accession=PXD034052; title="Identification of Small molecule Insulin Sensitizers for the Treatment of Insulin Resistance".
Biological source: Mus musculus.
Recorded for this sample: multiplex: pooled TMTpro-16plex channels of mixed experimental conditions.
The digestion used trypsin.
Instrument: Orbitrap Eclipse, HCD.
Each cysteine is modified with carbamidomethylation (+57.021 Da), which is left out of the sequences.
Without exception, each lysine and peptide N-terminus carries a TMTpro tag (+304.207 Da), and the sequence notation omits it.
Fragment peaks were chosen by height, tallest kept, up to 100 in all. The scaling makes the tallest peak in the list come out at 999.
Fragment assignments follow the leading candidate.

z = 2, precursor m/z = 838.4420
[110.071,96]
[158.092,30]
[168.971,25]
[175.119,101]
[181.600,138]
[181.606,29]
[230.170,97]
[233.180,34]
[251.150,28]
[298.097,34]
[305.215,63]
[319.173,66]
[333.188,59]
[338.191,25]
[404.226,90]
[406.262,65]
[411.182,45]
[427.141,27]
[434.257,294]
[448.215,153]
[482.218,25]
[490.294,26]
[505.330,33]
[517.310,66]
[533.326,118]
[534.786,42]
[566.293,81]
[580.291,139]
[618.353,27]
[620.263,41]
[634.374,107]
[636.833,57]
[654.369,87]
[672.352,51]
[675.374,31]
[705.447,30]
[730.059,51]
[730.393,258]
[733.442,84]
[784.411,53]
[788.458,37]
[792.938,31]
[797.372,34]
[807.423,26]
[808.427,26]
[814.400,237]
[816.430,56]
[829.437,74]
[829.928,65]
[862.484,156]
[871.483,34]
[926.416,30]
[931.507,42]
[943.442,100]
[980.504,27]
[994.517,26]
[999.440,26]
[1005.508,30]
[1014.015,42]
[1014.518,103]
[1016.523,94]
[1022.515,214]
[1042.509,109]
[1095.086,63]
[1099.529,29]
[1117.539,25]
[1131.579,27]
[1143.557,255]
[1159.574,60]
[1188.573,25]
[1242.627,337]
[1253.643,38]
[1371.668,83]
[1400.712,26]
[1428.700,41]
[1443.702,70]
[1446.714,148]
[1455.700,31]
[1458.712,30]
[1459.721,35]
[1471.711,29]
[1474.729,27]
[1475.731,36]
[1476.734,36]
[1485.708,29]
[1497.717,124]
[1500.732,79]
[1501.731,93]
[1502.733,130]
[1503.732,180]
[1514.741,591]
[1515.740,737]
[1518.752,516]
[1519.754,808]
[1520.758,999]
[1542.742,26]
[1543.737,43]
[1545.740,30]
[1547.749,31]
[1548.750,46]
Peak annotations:
175.119: y1 +R
333.188: y3 +GT
404.226: y4 +A
517.310: y5 +I
654.369: y6 +H
814.400: y7 +C
943.442: y8 +E
1042.509: y9 +V
1143.557: y10 +T
1242.627: y11 +V
434.257: b1 +E
533.326: b2 +V
634.374: b3 +T
733.442: b4 +V
862.484: b5 +E
1022.515: b6 +C
1159.574: b7 +H
580.291: b7^2+
636.833: b8^2+ +I
672.352: b9^2+ +A
1400.712: b10 +G
158.092: y1-NH3
319.173: y6-NH3^2+
797.372: y7-NH3
926.416: y8-NH3
406.262: a1
505.330: a2
705.447: a4
994.517: a6
1131.579: a7
829.437: precursor-H2O^2+
829.928: precursor-NH3^2+
411.182: internal CHI
427.141: internal ECH
482.218: internal CHIA
110.071: Imm-H
305.215: intact tag
Best candidate: EVTVECHIAGTR (0.99)
Mods: only the fixed ones; Elemental formula: C64[13C]7H119N19[15N]2O23S; Mass error: +0.6 ppm; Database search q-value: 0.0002; Observed mass: 1674.869 Da; Residues the ladder does not order: none